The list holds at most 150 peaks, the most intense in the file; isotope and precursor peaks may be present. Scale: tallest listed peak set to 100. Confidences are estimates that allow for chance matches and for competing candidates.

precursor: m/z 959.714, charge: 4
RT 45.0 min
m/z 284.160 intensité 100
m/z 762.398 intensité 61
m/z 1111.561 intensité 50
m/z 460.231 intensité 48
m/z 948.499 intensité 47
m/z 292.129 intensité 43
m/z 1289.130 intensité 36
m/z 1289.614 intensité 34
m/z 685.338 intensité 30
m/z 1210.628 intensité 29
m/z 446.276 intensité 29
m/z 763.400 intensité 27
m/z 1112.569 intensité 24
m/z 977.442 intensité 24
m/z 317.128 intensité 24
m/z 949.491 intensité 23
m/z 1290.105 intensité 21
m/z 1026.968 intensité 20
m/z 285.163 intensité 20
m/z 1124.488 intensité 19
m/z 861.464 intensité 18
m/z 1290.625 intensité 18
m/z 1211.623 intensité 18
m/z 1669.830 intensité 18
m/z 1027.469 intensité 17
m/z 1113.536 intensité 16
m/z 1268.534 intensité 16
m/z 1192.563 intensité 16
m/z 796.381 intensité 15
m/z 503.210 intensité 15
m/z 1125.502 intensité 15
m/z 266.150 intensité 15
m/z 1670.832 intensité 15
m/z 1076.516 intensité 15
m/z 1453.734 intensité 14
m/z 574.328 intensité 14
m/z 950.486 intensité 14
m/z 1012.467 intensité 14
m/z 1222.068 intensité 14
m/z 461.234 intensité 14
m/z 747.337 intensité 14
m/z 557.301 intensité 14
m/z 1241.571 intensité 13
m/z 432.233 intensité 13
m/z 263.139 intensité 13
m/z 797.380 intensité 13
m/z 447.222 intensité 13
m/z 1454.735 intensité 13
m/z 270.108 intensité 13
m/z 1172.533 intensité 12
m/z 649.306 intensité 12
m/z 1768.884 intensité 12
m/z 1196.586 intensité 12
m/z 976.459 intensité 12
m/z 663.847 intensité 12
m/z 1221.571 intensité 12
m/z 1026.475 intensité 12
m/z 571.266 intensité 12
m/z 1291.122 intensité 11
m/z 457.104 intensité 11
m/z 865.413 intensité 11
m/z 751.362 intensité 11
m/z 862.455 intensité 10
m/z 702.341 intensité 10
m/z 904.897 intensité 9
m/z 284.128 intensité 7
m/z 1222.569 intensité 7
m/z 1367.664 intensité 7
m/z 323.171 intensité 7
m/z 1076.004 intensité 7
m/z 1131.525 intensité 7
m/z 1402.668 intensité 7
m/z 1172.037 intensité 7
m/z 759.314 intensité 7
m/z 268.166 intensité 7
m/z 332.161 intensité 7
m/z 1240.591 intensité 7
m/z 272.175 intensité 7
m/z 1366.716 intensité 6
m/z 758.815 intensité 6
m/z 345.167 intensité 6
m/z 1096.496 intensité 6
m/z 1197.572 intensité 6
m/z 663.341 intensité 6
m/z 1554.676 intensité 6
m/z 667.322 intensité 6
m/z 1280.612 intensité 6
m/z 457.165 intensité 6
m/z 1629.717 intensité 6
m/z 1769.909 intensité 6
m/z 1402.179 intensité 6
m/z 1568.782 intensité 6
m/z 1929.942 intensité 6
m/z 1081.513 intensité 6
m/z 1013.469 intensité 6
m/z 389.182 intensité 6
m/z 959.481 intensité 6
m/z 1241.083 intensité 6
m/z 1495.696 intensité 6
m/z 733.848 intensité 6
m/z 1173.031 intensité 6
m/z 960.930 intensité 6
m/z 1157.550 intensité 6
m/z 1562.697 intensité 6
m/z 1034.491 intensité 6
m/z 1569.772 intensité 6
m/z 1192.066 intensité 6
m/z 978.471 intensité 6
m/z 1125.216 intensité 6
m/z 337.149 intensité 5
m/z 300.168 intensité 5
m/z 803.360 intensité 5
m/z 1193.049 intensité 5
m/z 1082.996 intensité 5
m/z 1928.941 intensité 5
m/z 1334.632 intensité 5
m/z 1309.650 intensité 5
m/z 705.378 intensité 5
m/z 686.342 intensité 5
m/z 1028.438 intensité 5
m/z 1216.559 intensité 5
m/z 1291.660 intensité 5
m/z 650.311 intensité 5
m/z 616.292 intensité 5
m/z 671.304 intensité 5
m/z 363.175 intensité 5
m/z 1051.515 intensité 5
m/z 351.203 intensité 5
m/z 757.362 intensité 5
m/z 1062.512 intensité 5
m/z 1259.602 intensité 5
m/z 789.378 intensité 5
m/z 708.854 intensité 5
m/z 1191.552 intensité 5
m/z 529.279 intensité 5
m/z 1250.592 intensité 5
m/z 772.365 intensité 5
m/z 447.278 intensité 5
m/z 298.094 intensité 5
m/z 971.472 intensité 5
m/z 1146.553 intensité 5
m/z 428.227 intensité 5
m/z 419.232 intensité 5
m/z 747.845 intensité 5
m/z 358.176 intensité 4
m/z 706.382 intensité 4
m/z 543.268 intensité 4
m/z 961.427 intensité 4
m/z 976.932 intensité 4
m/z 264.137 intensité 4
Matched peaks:
  446.276 y3
  574.328 y4
  705.378 y5
  762.398 y6
  861.464 y7
  948.499 y8
  1111.561 y9
  1210.628 y10
  1366.716 y12
  1568.782 y14
  1669.830 y15
  1768.884 y16
  1928.941 y17
  1240.591 y22^2+
  1289.130 y23^2+
  284.160 b3
  447.222 b4
  1034.491 b9
  1259.602 b11
  1453.734 b13
  557.301 y4-NH3
  1280.612 y23-NH3^2+
  266.150 b3-H2O
  1113.536 b10-H2O
  419.232 a4
  317.128 int(GMQ)
  323.171 int(PQP)
  358.176 int(PPY)
  363.175 int(QPH)
  389.182 int(YQP)
  428.227 int(QWL)
  460.231 int(PQPH)
  503.210 int(GMQW)
  649.306 int(PPPYGH)
  685.338 int(PQPHPQ)
  285.163 b3 iso1
  447.278 y3 iso1
  461.234 int(PQPH) iso1
  650.311 int(PPPYGH) iso1
  686.342 int(PQPHPQ) iso1
  706.382 y5 iso1
  763.400 y6 iso1
  1112.569 y9 iso1
  1211.623 y10 iso1
  1241.083 y22^2+ iso1
  1454.735 b13 iso1
  1670.832 y15 iso1
  1929.942 y17 iso1
Best hit: (ac)-AAVYQPQPHPQPPPYGHC(cam)VTDSGVVYSVGMQWLK
Confidence: secure, 99%
Modified residues: acetylation on the N-terminus and carbamidomethylation on C18
Backbone bonds with an ion: 19 of 33
Protein match: Fibronectin (FN1, P02751)

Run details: The sample under study is from Homo sapiens. The sample: health: Merkel cell carcinoma; material: extracellular vesicles (exosomes) from cell culture; strain: MCC13. Proteins were digested with trypsin. Ions fragmented via HCD.